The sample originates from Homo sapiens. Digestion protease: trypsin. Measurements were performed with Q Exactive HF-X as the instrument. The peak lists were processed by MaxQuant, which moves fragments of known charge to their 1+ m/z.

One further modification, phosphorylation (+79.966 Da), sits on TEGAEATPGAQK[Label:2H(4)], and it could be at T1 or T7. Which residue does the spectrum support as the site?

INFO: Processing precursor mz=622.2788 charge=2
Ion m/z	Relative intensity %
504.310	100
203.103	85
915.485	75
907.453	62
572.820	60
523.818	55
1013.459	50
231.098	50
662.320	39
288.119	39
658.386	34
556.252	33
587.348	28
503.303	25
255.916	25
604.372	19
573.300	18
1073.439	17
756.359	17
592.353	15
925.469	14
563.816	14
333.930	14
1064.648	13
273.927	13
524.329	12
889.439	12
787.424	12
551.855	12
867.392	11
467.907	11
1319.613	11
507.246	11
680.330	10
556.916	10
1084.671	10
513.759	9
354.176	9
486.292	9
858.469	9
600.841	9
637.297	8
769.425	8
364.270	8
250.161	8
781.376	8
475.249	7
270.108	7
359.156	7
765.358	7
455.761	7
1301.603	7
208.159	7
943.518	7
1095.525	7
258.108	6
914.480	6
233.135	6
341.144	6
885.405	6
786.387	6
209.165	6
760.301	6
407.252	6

The modification lies on T7, hence TEGAEAT[Phospho]PGAQK[Label:2H(4)]. The modification must be on T7, not on T1, to fit b2 at 231.098, b3 at 288.119 and y10 at 1013.459.

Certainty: 0.99
Marked peaks:
y5	504.31
a2	203.10
y10-H3PO4	915.49
y10	1013.46
b2	231.10
b3	288.12
y7-H3PO4	658.39
y6-H3PO4	587.35
y7	756.36
y8-H3PO4	787.42
b10-H3PO4	867.39
internal-PGAQ	354.18
y9-H3PO4	858.47
b3-H2O	270.11
b4	359.16
internal-EGA	258.11
b4-H2O	341.14
y8	885.41
y4	407.25